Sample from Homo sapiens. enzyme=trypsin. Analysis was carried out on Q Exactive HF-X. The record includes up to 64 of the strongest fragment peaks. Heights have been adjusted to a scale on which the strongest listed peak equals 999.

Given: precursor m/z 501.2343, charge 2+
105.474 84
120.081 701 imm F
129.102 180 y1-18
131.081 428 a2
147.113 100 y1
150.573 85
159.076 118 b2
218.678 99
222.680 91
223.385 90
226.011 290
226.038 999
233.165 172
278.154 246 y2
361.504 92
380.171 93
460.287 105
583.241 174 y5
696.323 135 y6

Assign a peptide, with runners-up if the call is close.
SAFLC[Methylthio]GVMK
Chance of being right: 99%